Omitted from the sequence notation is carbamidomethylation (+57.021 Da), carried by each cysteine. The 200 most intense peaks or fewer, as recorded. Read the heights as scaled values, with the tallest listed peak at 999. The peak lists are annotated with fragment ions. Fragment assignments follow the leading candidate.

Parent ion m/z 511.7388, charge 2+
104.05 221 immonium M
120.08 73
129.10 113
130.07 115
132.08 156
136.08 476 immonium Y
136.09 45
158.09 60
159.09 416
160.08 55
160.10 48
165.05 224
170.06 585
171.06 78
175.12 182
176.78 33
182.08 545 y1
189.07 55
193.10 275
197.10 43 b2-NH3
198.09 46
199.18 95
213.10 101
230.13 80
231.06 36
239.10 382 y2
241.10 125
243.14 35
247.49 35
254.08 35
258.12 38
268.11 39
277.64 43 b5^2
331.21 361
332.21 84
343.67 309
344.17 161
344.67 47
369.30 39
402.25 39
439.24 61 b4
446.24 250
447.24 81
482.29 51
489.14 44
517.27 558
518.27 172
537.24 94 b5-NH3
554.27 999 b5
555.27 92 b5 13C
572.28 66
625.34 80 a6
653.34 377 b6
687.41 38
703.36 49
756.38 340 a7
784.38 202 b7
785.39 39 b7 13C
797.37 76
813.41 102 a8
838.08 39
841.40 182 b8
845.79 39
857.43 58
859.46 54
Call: RGPQDVMGY
Confidence: 99%
Molecular formula: C43H67N13O14S; Theoretical neutral mass: 1021.4651 Da; Explained intensity: 42%; Cleavages seen: 5 of 8; Observed mass: 1021.463 Da

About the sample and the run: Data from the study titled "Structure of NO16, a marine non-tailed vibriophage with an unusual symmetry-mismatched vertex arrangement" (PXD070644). Species listed for the study: Vibrio anguillarum and Elsinorevirus NO16. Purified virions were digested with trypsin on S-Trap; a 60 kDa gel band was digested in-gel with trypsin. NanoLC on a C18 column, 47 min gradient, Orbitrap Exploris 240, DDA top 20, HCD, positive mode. Proteins were proteolysed with trypsin. Recorded with HCD fragmentation (instrument: Orbitrap Exploris 240).